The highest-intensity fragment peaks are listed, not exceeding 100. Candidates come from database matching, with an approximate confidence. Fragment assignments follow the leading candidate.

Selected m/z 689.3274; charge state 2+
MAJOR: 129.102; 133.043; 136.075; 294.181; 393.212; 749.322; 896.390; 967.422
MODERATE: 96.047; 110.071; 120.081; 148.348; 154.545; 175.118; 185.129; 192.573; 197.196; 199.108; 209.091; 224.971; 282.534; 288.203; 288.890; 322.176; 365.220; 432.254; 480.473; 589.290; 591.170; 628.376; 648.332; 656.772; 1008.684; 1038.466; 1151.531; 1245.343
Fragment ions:
| m/z | ion |
|---|---|
| 120.08 | imm. F |
| 133.04 | imm. C(cam) |
| 175.12 | y1 |
| 185.13 | internal-LA |
| 199.11 | a2 |
| 209.09 | b2-H2O |
| 288.20 | y2 |
| 322.18 | b3-H2O |
| 393.21 | b4-H2O |
| 589.29 | y5 |
| 749.32 | y6 |
| 896.39 | y7 |
| 967.42 | y8 |
| 1038.47 | y9 |
| 1151.53 | y10 |
Suggested sequence: EPLAAFC[+57.0215]GDELR (prob. 99%)
Mods: carbamidomethylation on C7
Theoretical neutral mass: 1376.6395 Da
Precursor mass error: +0.6 ppm
Share of listed intensity explained: 53%
Source protein: E3 ubiquitin-protein ligase TRIM11 (TRIM11, Q96F44)
Organism: Homo sapiens

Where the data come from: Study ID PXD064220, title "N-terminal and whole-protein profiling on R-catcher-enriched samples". The material is from Homo sapiens. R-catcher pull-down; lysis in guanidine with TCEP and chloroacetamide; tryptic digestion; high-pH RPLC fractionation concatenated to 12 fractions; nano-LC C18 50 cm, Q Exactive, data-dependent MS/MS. Experimental condition: material: cell line lysate, R-catcher-enriched proteins; treatment: R-catcher pull-down (N-terminal arginylation binder); extract: whole-protein tryptic digest, high-pH RPLC fractionated; fraction: high-pH fraction 07. Peptides were produced with trypsin as the protease. Fragmentation: HCD; instrument: Q Exactive.